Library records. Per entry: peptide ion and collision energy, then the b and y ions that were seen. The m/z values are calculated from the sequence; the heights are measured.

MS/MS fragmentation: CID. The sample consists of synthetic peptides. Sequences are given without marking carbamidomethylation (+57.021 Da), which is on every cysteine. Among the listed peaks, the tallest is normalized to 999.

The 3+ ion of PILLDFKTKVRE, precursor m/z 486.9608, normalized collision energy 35
148.06	10	y1
211.14	110	b2
316.69	30	y5(2+)
324.23	60	b3
380.74	20	y6(2+)
403.23	40	y3
414.25	20	b7(2+)
437.31	70	b4
454.27	649	y7(2+)
464.78	50	b8(2+)
511.79	100	y8(2+)
531.32	40	y4
552.34	240	b5
568.33	190	y9(2+)
578.36	30	b10(2+)
624.87	999	y10(2+)
632.37	110	y5
656.41	120	b11(2+)
681.41	150	y11(2+)
699.41	20	b6
760.47	20	y6
827.50	10	b7

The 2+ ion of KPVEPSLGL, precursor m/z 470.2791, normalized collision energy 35
189.12	390	y2
226.15	50	b2
302.21	110	y3
325.22	130	b3
376.22	20	b7(2+)
389.24	20	y4
404.73	330	b8(2+)
454.27	619	b4
486.29	759	y5
551.32	20	b5
615.33	100	y6
638.35	180	b6
714.40	30	y7
751.43	999	b7
808.46	440	b8

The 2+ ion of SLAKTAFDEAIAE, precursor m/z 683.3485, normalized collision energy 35
219.10	80	y2
286.67	10	b6(2+)
332.18	30	y3
400.26	20	b4
403.22	20	y4
482.24	20	b9(2+)
501.30	30	b5
517.76	70	b10(2+)
532.26	20	y5
572.34	60	b6
574.30	300	b11(2+)
583.29	50	y11(2+)
609.82	999	b12(2+)
639.83	40	y12(2+)
647.29	90	y6
719.41	80	b7
794.36	40	y7
834.44	50	b8
865.39	20	y8
963.48	50	b9
966.44	20	y9
1034.52	200	b10
1147.60	360	b11
1165.57	20	y11
1218.64	60	b12

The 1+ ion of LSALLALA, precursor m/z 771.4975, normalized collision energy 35
272.16	10	b3
385.24	40	b4
387.26	20	y4
498.33	90	b5
500.34	10	y5
569.37	639	b6
571.38	10	y6
682.45	999	b7

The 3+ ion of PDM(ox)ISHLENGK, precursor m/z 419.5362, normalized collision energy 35
147.11	69	y1
204.13	103	y2
213.09	172	b2
280.66	103	y5(2+)
318.18	138	y3
349.19	792	y6(2+)
360.12	138	b3
392.70	655	y7(2+)
405.69	172	b7(2+)
447.22	276	y4
449.24	138	y8(2+)
470.22	172	b8(2+)
473.21	138	b4
522.76	827	y9(2+)
527.24	344	b9(2+)
555.75	207	b10(2+)
560.24	689	b5
580.27	999	y10(2+)
697.30	276	b6
784.39	103	y7

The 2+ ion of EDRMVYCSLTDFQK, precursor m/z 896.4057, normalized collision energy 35
275.17	22	y2
401.18	123	b3
422.24	618	y3
477.69	79	b7(2+)
521.21	101	b8(2+)
532.22	112	b4
537.27	213	y4
577.75	123	b9(2+)
581.27	34	y9(2+)
628.28	22	b10(2+)
630.80	56	y10(2+)
631.29	258	b5
638.31	258	y5
685.79	157	b11(2+)
696.32	56	y11(2+)
751.40	146	y6
759.32	45	b12(2+)
774.37	965	y12(2+)
794.35	393	b6
823.35	236	b13(2+)
831.88	752	y13(2+)
838.43	292	y7
954.38	337	b7
998.46	90	y8
1041.41	281	b8
1154.50	752	b9
1161.52	382	y9
1255.54	258	b10
1370.57	999	b11
1391.63	67	y11
1517.64	438	b12
1645.70	247	b13

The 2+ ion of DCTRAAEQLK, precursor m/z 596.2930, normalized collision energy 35
260.20	50	y2
276.06	20	b2
388.26	50	y3
402.67	30	b7(2+)
458.76	40	y8(2+)
466.70	70	b8(2+)
517.30	40	y4
523.24	30	b9(2+)
533.21	60	b4
538.78	999	y9(2+)
588.34	509	y5
604.25	10	b5
659.37	50	y6
675.29	80	b6
804.33	250	b7
815.47	20	y7
916.52	40	y8
932.39	290	b8
1045.47	320	b9

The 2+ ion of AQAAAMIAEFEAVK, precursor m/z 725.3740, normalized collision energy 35
246.18	61	y2
271.14	101	b3
317.22	131	y3
342.18	81	b4
397.21	10	y7(2+)
413.21	161	b5
446.26	192	y4
453.75	30	y8(2+)
519.27	50	y9(2+)
544.25	222	b6
590.31	101	y11(2+)
593.33	373	y5
625.83	121	y12(2+)
657.34	454	b7
689.86	161	y13(2+)
728.38	10	b8
793.41	999	y7
857.42	192	b9
906.49	656	y8
1004.49	272	b10
1037.53	575	y9
1108.57	454	y10
1133.53	161	b11
1179.61	232	y11
1204.57	111	b12
1250.64	434	y12
1303.64	515	b13

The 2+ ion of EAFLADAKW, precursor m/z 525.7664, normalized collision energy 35
201.09	60	b2
205.10	559	y1
333.19	210	y2
348.16	120	b3
352.19	30	y6(2+)
404.23	280	y3
423.72	30	b8(2+)
425.73	230	y7(2+)
461.24	120	b4
519.26	699	y4
532.28	10	b5
590.29	999	y5
647.30	50	b6
703.38	260	y6
718.34	90	b7
846.44	380	b8
850.45	170	y7

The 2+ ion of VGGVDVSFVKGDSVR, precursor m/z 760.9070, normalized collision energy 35
313.19	30	b4
361.22	330	y3
428.21	180	b5
454.25	40	y8(2+)
476.25	50	y4
497.77	50	y9(2+)
527.28	50	b6
533.27	509	y5
547.30	200	y10(2+)
604.82	270	y11(2+)
614.31	30	b7
654.35	80	y12(2+)
661.36	509	y6
673.85	10	b14(2+)
682.86	270	y13(2+)
711.37	330	y14(2+)
860.45	100	b9
907.50	340	y8
988.55	50	b10
994.53	999	y9
1045.57	30	b11
1093.60	370	y10
1160.59	260	b12
1208.63	280	y11
1247.63	10	b13
1346.70	30	b14

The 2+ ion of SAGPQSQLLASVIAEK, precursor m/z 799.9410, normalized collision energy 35
276.16	30	y2
347.19	170	y3
441.21	50	b5
460.28	180	y4
528.24	30	b6
559.34	130	y5
646.38	430	y6
656.30	60	b7
692.40	679	y13(2+)
717.41	500	y7
720.91	999	y14(2+)
756.43	40	y15(2+)
769.38	120	b8
830.50	420	y8
882.47	150	b9
943.58	390	y9
953.51	140	b10
1040.54	40	b11
1071.64	250	y10
1139.61	40	b12
1158.67	310	y11
1252.69	120	b13
1286.73	30	y12
1323.73	30	b14
1383.78	10	y13
1440.81	10	y14
1452.77	50	b15

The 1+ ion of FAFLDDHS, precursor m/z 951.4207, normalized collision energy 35
358.14	50	y3
366.18	20	b3
473.16	80	y4
479.27	10	b4
586.25	100	y5
594.29	30	b5
709.32	90	b6
733.32	300	y6
804.35	40	y7
846.38	999	b7